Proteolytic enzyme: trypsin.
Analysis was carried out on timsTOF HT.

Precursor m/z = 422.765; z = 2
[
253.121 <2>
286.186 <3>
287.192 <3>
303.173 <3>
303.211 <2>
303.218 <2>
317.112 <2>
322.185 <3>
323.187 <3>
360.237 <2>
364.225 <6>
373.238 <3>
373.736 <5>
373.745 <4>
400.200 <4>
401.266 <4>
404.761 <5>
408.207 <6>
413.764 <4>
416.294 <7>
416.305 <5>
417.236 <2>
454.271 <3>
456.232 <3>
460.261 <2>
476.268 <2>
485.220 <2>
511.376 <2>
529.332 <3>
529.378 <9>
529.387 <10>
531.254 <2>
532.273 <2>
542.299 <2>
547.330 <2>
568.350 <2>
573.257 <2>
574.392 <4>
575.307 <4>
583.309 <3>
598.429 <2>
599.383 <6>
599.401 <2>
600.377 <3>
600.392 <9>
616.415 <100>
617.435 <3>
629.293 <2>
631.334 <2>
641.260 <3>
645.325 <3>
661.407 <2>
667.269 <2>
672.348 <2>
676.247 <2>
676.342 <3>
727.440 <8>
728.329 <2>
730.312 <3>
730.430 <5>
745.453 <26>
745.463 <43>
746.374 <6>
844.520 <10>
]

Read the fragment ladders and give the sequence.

The precursor sits at m/z 422.765 with charge 2+, so the neutral mass is 843.515 Da.

y fragments, read from the C-terminus, starting with one water and one proton (19.018):
y2 303.211: +284.193 = a gap that could be K + R
y3 416.294: +113.083 = L/I
y4 529.378: +113.084 = L/I
y5 616.415: +87.037 = S
y6 745.453: +129.038 = E
Intact peptide (MH+) less the final y ion: 99.07 = V

Combined: VESLL[284.193]. These steps give only the mass of each gap. Any L could be I.

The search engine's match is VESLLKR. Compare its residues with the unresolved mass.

Gap 284.193 -> KR (284.196)
Calculated mass 843.518 Da; observed 843.515 Da.

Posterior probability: 99%
Ion assignments: 303.21 -> y2; 416.29 -> y3; 529.38 -> y4; 616.42 -> y5; 745.45 -> y6; 286.19 -> y2-NH3; 599.38 -> y5-NH3; 727.44 -> y6-H2O; 364.23 -> y6-H2O++; 413.76 -> precursor-H2O++; 844.52 -> precursor